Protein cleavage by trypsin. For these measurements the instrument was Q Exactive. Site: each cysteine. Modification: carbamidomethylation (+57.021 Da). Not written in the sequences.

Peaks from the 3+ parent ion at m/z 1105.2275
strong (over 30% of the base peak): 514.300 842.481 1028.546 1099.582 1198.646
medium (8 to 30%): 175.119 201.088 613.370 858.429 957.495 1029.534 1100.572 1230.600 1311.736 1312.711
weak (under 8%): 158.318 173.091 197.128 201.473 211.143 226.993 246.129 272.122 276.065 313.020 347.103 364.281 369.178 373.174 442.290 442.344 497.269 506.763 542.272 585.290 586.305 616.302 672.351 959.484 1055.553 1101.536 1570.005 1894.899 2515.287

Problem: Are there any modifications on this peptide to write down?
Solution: Modifications to report: none.

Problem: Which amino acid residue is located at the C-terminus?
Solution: R, arginine.

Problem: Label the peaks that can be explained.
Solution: 175.119 y1 +R, 514.300 y4 +PLE, 613.370 y5 +V, 842.481 y7 +TQ, 957.495 y8 +D, 1028.546 y9 +A, 1099.582 y10 +A, 1198.646 y11 +V, 1311.736 y12 +I, 616.302 b7, 373.174 b8^2 +E, 858.429 b9 +L, 959.484 b10 +T, 1101.536 b12 +AA, 1230.600 b13 +E, 672.351 b14^2 +I, 497.269 y4-NH3, 506.763 b11-H2O^2, 542.272 b12-H2O^2, 173.091 internal-TA, 197.128 internal-VP, 201.088 internal-AE, 211.143 internal-PL, 276.065 internal-DC, 347.103 internal-ADC

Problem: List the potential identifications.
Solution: GTGGTKNELTAAEIAEADCIIVAADTQVPLER [0.99]